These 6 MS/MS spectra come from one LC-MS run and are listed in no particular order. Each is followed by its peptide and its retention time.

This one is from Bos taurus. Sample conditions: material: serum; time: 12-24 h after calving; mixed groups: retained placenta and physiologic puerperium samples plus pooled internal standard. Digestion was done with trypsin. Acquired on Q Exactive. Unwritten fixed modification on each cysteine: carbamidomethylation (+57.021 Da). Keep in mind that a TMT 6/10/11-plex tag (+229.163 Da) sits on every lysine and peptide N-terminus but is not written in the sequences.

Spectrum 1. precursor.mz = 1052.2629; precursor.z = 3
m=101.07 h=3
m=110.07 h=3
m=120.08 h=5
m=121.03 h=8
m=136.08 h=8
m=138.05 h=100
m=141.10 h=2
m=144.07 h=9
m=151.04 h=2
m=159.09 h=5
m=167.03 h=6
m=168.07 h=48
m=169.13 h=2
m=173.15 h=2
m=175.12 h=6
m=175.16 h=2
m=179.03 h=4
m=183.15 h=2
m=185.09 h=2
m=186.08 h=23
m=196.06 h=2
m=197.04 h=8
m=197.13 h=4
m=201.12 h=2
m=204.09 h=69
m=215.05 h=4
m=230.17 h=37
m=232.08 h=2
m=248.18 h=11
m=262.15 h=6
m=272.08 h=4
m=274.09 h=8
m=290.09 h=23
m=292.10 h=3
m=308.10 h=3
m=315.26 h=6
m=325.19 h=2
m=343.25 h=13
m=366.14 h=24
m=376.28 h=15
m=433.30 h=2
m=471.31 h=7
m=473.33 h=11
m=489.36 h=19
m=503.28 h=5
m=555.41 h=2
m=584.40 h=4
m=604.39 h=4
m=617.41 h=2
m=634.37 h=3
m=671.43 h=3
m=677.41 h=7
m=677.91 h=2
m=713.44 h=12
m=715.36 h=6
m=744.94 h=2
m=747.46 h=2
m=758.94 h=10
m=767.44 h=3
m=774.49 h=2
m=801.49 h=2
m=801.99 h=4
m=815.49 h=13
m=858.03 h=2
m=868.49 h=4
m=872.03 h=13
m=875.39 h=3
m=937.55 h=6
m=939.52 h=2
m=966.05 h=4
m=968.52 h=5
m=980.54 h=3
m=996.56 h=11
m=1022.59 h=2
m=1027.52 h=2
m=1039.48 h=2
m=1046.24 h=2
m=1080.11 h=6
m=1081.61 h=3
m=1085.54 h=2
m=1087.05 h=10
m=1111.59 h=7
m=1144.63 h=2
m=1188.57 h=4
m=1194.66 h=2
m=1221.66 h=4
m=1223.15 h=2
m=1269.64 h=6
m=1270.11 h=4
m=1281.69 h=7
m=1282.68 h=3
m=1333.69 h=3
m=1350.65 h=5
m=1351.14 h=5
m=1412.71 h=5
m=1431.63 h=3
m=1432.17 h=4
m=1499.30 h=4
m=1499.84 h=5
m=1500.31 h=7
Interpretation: LQLEPGKEYLIMGLDGATYDLK (near certain, 99%)
Labelled peaks: 376.28 y1 +K, 489.36 y2 +L, 604.39 y3 +D, 767.44 y4 +Y, 868.49 y5 +T, 939.52 y6 +A, 996.56 y7 +G, 1111.59 y8 +D, 1281.69 y10 +GL, 1412.71 y11 +M, 1144.63 y16^2, 1221.66 y18^2 +PG, 343.25 b1 +L, 471.31 b2 +Q, 584.40 b3 +L, 713.44 b4 +E, 677.41 b8^2, 758.94 b9^2 +Y, 815.49 b10^2 +L, 872.03 b11^2 +I, 937.55 b12^2 +M, 966.05 b13^2 +G, 1022.59 b14^2 +L, 1080.11 b15^2 +D, 1194.66 b18^2 +GAT, 1333.69 b20^2 +YD, 1499.84 b9-NH3, 315.26 a1, 1046.24 precursor-H2O^3, 101.07 imm Q, 136.08 imm Y, 230.17 cleaved tag
RT (min): 100.0

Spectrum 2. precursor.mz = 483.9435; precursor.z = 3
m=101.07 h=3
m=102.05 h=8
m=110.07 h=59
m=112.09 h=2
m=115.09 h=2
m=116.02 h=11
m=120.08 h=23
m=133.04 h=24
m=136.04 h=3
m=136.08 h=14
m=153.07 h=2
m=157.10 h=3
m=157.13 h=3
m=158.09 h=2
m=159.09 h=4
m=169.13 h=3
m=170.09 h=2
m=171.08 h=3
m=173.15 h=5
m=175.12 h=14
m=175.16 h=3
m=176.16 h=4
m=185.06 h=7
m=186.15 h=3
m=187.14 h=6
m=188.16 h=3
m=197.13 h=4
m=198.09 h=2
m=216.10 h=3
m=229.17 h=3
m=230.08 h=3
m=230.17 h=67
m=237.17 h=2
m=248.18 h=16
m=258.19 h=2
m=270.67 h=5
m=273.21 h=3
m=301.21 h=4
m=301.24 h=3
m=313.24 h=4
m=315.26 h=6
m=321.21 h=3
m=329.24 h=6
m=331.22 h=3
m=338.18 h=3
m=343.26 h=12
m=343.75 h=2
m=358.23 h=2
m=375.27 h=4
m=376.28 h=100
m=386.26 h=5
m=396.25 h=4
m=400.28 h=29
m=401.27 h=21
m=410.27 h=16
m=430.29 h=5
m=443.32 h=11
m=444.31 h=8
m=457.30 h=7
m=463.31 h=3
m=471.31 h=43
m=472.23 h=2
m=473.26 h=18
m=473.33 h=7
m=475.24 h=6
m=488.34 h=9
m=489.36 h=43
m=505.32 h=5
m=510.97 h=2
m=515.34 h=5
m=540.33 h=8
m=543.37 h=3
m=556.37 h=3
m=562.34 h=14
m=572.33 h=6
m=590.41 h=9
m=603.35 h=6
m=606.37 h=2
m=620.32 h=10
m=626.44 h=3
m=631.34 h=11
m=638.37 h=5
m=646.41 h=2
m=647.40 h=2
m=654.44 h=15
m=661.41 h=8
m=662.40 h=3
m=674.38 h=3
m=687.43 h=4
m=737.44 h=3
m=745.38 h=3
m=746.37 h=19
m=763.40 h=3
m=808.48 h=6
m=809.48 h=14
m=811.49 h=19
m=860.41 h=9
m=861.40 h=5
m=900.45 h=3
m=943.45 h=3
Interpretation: LGACDNTLK (near certain, 99%)
Labelled peaks: 376.28 y1 +K, 489.36 y2 +L, 590.41 y3 +T, 343.26 b1 +L, 400.28 b2 +G, 471.31 b3 +A, 631.34 b4 +C, 746.37 b5 +D, 860.41 b6 +N, 687.43 y4-NH3, 943.45 b7-H2O, 315.26 a1, 443.32 a3, 603.35 a4, 133.04 imm C(cam), 230.17 cleaved tag
RT (min): 61.6

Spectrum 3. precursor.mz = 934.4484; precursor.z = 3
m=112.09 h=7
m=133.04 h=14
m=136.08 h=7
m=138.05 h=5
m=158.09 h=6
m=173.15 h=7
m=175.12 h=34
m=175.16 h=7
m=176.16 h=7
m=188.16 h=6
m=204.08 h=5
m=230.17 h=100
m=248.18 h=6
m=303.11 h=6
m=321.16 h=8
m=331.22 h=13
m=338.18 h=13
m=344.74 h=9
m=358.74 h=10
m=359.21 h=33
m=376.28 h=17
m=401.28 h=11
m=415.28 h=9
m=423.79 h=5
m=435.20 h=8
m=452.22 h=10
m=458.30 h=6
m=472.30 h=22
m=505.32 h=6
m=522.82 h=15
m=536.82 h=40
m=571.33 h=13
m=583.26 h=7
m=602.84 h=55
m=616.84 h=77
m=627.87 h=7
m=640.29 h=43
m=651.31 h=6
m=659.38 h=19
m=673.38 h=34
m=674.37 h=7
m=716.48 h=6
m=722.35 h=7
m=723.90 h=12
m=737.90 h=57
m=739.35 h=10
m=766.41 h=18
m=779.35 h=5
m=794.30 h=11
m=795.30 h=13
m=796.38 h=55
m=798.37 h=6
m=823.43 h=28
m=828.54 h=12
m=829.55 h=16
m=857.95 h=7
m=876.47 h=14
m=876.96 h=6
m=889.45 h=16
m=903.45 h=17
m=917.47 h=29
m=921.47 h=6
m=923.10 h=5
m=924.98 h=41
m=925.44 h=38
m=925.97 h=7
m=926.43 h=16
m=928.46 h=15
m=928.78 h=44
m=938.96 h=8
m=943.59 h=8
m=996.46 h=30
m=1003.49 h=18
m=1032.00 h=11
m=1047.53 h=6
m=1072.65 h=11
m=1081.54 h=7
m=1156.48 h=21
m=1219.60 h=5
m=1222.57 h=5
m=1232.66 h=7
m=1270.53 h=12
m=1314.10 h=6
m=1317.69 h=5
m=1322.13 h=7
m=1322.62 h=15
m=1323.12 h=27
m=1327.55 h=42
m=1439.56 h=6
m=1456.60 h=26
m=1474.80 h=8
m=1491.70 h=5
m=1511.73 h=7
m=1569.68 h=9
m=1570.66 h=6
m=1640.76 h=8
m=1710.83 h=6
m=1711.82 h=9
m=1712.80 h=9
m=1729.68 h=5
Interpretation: EKLNECLEGNCAEGVGMNYR (near certain, 99%)
Labelled peaks: 175.12 y1 +R, 338.18 y2 +Y, 452.22 y3 +N, 583.26 y4 +M, 640.29 y5 +G, 739.35 y6 +V, 796.38 y7 +G, 996.46 y9 +AE, 1156.48 y10 +C, 1270.53 y11 +N, 1327.55 y12 +G, 1456.60 y13 +E, 1569.68 y14 +L, 1729.68 y15 +C, 359.21 b1 +E, 716.48 b2 +K, 358.74 b2^2, 829.55 b3 +L, 415.28 b3^2, 943.59 b4 +N, 472.30 b4^2, 1072.65 b5 +E, 536.82 b5^2, 1232.66 b6 +C, 616.84 b6^2, 673.38 b7^2 +L, 1474.80 b8 +E, 737.90 b8^2, 766.41 b9^2 +G, 823.43 b10^2 +N, 903.45 b11^2 +C, 938.96 b12^2 +A, 1003.49 b13^2 +E, 1032.00 b14^2 +G, 1081.54 b15^2 +V, 1314.10 b19^2, 158.09 y1-NH3, 321.16 y2-NH3, 435.20 y3-NH3, 779.35 y7-NH3, 1439.56 y13-NH3, 331.22 a1, 928.46 precursor-H2O^3, 928.78 precursor-NH3^3, 303.11 int. GMN, 112.09 imm R-NH3, 133.04 imm C(cam), 136.08 imm Y, 230.17 cleaved tag
RT (min): 66.5

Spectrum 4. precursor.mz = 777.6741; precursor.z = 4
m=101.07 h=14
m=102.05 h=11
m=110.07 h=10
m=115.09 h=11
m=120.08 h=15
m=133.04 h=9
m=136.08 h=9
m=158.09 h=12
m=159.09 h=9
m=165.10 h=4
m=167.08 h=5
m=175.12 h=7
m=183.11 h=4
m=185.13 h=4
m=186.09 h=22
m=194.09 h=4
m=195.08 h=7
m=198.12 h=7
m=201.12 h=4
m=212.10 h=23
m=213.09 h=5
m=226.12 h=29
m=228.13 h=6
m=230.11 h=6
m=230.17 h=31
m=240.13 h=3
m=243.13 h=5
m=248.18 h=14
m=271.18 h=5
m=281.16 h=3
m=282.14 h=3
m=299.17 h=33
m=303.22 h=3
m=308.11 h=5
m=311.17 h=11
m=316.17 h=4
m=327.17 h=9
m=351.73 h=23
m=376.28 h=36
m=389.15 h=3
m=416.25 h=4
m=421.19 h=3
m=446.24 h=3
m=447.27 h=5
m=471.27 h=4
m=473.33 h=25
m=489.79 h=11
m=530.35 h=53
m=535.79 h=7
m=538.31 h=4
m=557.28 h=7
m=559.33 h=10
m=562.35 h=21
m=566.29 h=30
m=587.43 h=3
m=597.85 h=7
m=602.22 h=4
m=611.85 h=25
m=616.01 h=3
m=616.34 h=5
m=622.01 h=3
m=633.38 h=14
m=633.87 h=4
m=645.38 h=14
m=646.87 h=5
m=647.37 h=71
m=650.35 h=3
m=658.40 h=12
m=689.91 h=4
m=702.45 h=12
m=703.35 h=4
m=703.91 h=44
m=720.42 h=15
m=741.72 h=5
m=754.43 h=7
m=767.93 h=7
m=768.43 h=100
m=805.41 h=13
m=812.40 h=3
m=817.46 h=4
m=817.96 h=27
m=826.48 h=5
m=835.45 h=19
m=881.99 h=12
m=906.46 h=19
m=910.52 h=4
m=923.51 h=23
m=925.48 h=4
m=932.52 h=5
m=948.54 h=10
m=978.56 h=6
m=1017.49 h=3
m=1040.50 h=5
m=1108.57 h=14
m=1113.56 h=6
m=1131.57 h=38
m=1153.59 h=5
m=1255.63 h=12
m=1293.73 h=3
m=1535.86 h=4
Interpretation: KDEFPFALEVQTLPQTCDGPK (near certain, 99%)
Labelled peaks: 376.28 y1 +K, 473.33 y2 +P, 530.35 y3 +G, 645.38 y4 +D, 805.41 y5 +C, 906.46 y6 +T, 1131.57 y8 +PQ, 566.29 y8^2, 587.43 b1 +K, 702.45 b2 +D, 351.73 b2^2, 416.25 b3^2 +E, 978.56 b4 +F, 489.79 b4^2, 538.31 b5^2 +P, 611.85 b6^2 +F, 1293.73 b7 +A, 647.37 b7^2, 703.91 b8^2 +L, 768.43 b9^2 +E, 817.96 b10^2 +V, 881.99 b11^2 +Q, 932.52 b12^2 +T, 1017.49 y7-NH3, 1113.56 y8-H2O, 557.28 y8-H2O^2, 923.51 b12-H2O^2, 185.13 int. AL, 198.12 int. PQ-CO, 212.10 int. QT-H2O, 226.12 int. PQ, 228.13 int. VQ, 230.11 int. QT, 243.13 int. LE, 316.17 int. PFA, 327.17 int. PQT, 602.22 int. PQTCD, 101.07 imm Q, 102.05 imm E, 120.08 imm F, 133.04 imm C(cam), 230.17 cleaved tag
RT (min): 89.0

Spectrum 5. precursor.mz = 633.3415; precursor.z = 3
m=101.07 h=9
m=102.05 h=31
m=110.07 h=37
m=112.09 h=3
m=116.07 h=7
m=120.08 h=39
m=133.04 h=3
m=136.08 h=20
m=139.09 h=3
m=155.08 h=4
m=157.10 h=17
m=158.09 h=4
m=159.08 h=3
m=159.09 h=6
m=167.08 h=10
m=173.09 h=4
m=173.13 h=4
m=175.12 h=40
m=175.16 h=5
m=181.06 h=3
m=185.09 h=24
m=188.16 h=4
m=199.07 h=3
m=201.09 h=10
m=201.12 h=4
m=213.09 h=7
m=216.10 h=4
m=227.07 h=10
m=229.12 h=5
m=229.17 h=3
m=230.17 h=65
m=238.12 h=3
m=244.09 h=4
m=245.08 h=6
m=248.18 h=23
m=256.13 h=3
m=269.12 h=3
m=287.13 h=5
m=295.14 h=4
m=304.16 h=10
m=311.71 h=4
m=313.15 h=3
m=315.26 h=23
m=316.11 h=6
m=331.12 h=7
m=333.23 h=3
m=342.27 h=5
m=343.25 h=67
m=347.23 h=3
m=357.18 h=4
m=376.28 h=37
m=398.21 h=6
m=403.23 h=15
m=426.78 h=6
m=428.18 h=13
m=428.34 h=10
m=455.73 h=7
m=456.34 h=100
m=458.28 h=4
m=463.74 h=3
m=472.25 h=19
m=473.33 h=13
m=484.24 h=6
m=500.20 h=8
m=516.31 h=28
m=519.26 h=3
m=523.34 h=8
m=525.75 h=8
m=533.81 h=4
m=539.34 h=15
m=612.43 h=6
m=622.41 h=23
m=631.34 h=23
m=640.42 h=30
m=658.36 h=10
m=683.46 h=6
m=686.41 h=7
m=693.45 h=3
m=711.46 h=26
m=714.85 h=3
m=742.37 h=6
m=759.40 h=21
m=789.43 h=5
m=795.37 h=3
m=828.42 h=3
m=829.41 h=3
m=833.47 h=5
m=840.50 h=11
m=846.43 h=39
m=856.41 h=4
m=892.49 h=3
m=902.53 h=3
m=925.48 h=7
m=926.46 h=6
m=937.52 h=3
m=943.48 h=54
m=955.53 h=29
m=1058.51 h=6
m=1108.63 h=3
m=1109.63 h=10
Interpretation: IIPSAEDPSQDIVER (near certain, 99%)
Labelled peaks: 175.12 y1 +R, 304.16 y2 +E, 403.23 y3 +V, 516.31 y4 +I, 631.34 y5 +D, 759.40 y6 +Q, 846.43 y7 +S, 943.48 y8 +P, 472.25 y8^2, 1058.51 y9 +D, 519.26 y14^3, 343.25 b1 +I, 456.34 b2 +I, 640.42 b4 +PS, 711.46 b5 +A, 840.50 b6 +E, 955.53 b7 +D, 158.09 y1-NH3, 287.13 y2-NH3, 742.37 y6-NH3, 828.42 y7-H2O, 925.48 y8-H2O, 926.46 y8-NH3, 622.41 b4-H2O, 693.45 b5-H2O, 937.52 b7-H2O, 315.26 a1, 428.34 a2, 612.43 a4, 683.46 a5, 157.10 int. PS-CO, 159.08 int. SA, 167.08 int. PS-H2O, 173.09 int. AE-CO, 185.09 int. PS, 201.09 int. AE, 201.12 int. DI-CO, 213.09 int. DP, 216.10 int. SQ, 227.07 int. ED-H2O, 229.12 int. DI, 238.12 int. PSA-H2O, 244.09 int. QD, 245.08 int. ED, 256.13 int. PSA, 295.14 int. PSQ-H2O, 313.15 int. PSQ, 316.11 int. AED, 331.12 int. SQD, 357.18 int. QDI, 428.18 int. DPSQ, 500.20 int. PSAED, 101.07 imm Q, 102.05 imm E, 112.09 imm R-NH3, 230.17 cleaved tag
RT (min): 76.0

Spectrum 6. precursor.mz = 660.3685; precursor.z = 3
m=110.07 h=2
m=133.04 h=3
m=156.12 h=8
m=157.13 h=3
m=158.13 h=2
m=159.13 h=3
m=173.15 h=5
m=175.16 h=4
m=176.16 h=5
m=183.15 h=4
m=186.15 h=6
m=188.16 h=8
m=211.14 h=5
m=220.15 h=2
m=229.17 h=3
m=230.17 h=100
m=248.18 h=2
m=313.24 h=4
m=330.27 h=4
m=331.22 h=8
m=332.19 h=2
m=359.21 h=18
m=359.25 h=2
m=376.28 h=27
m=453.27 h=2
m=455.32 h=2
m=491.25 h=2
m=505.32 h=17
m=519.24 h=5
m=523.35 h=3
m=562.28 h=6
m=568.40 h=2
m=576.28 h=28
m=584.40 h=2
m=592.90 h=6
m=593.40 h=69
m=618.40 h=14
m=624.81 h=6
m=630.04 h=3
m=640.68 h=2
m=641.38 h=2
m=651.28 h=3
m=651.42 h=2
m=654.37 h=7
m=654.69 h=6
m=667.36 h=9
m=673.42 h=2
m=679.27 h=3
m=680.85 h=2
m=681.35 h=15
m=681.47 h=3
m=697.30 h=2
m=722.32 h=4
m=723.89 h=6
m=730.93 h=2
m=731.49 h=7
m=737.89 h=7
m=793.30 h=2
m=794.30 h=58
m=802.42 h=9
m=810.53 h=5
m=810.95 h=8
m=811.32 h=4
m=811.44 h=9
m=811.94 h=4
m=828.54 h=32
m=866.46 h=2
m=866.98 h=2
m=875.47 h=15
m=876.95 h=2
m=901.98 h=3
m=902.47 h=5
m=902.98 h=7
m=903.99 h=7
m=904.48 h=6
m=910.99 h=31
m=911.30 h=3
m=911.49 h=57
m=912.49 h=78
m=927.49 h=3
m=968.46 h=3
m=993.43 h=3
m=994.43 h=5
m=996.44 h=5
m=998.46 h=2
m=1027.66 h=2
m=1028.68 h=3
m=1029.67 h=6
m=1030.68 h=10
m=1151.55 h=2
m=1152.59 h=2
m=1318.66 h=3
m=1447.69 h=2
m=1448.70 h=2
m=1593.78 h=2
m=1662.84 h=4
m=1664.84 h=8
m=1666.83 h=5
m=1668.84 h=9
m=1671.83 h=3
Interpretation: ECCDKPLLEK (near certain, 99%)
Labelled peaks: 376.28 y1 +K, 505.32 y2 +E, 618.40 y3 +L, 731.49 y4 +L, 828.54 y5 +P, 593.40 y6^2 +K, 730.93 y8^2 +CD, 810.95 y9^2 +C, 359.21 b1 +E, 519.24 b2 +C, 679.27 b3 +C, 794.30 b4 +D, 1151.55 b5 +K, 576.28 b5^2, 624.81 b6^2 +P, 681.35 b7^2 +L, 737.89 b8^2 +L, 802.42 b9^2 +E, 359.25 y1-NH3, 810.53 y5-H2O, 584.40 y6-H2O^2, 331.22 a1, 491.25 a2, 651.28 a3, 654.37 precursor-H2O^3, 654.69 precursor-NH3^3, 453.27 int. PLLE, 568.40 int. KPL, 133.04 imm C(cam), 230.17 cleaved tag, 811.44 y9^2 isotope
RT (min): 61.4